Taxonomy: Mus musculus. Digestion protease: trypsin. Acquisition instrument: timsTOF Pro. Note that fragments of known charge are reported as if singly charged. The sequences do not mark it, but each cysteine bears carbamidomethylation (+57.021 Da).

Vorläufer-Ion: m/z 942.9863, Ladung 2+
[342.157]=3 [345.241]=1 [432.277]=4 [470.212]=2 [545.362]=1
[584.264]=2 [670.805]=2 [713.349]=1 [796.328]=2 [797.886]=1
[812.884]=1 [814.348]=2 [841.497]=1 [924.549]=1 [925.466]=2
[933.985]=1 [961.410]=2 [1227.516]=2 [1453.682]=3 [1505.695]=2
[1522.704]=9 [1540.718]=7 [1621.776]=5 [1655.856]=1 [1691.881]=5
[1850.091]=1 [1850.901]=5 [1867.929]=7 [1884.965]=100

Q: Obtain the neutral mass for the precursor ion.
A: Taking the proton mass 1.00728 off the m/z and then multiplying by 2 gives 1883.958 Da.

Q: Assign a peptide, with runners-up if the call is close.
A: GHFQNTEFHELISVVK
Est. probability: 99%

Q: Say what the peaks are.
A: 342.157 is b3; 432.277 is y4; 470.212 is b4; 545.362 is y5; 584.264 is b5; 670.805 is b11++; 796.328 is b7-H2O; 814.348 is b7; 924.549 is y8; 933.985 is precursor-H2O++; 961.410 is b8; 1227.516 is b10; 1453.682 is b12; 1522.704 is b13-H2O; 1540.718 is b13; 1621.776 is b14-H2O; 1884.965 is precursor

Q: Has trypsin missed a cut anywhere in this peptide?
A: Zero.

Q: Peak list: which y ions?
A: y4, y5 and y8.

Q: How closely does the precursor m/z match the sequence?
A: Error in ppm: +2.7 (calculated m/z 942.9838).